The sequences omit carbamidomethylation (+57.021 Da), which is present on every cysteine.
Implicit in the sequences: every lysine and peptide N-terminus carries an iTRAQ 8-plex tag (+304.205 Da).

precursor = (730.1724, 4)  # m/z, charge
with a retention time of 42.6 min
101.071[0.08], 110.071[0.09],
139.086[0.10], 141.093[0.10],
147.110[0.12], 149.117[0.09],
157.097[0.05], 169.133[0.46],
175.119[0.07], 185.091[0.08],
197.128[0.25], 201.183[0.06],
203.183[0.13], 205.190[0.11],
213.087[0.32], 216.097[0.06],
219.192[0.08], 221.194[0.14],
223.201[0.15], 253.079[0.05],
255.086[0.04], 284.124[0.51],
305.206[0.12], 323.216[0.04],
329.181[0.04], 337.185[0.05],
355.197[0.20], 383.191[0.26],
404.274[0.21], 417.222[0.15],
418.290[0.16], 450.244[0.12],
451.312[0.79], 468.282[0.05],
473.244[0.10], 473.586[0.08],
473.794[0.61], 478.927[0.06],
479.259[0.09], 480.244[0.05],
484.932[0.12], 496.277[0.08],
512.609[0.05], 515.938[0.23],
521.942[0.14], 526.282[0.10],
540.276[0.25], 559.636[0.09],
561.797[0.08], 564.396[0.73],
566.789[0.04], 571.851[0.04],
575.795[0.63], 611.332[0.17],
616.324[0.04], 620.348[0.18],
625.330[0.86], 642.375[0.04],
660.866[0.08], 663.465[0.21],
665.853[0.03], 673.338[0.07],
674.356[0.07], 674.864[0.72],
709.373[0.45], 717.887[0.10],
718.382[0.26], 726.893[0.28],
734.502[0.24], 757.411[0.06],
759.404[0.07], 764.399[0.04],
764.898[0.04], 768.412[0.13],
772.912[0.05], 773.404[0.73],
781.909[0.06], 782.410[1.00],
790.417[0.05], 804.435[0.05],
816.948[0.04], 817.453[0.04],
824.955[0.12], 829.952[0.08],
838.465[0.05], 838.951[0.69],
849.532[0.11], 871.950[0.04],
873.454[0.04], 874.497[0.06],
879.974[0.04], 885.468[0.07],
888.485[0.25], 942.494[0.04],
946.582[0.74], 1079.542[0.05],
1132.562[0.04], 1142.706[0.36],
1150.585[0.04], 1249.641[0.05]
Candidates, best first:
1. VTDHQGHAVVSQLVPVPDAVLK (confidence 99%)
PTMs: only the fixed ones
Chemical formula: C117[13C]14H217N35[15N]2O37
Theoretical neutral mass: 2916.6646 Da
Error: -1.4 ppm
Intensity explained: 75%
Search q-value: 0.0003
Protein match: Alpha-mannosidase (C7M84_021358, A0A3R7QZR3)
Taxon: Penaeus vannamei
Precursor neutral mass: 2916.660 Da
Residues the ladder does not order: T2-D3, P15-V16
Labelled peaks:
  101.071 imm(Q)
  110.071 imm(H)
  169.133 internal-VP-CO
  185.091 internal-PD-CO
  197.128 internal-VP
  213.087 internal-PD
  216.097 internal-SQ
  284.124 internal-PDA
  329.181 internal-SQL
  383.191 internal-VPDA
  404.274 b1
  417.222 b9(3+)
  450.244 b10(3+)
  451.312 y1
  473.794 y6(2+)
  479.259 b11(3+)
  480.244 internal-PVPDA
  496.277 internal-PDAVL
  521.942 b12(3+)
  540.276 b7(2+)
  559.636 b13(3+)
  564.396 y2
  566.789 b8-H2O(2+)
  571.851 y8(2+)
  575.795 b8(2+)
  616.324 b9-H2O(2+)
  620.348 b3
  625.330 b9(2+)
  663.465 y3
  665.853 b10-H2O(2+)
  674.864 b10(2+)
  709.373 b11-H2O(2+)
  718.382 b11(2+)
  734.502 y4
  757.411 b4
  773.404 b12-H2O(2+)
  782.410 b12(2+)
  829.952 b13-H2O(2+)
  838.951 b13(2+)
  849.532 y5
  879.974 b14-NH3(2+)
  885.468 b5
  888.485 b14(2+)
  942.494 b6
  946.582 y6
  1079.542 b7
  1132.562 b8-H2O
  1142.706 y8
  1150.585 b8
  1249.641 b9

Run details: The sample was prepared from Penaeus vannamei. Recorded for this sample: material: hepatopancreas; treatment: white spot syndrome virus infection; time: 12 h post infection. Proteins were proteolysed with trypsin. Analysis was carried out on Q Exactive HF.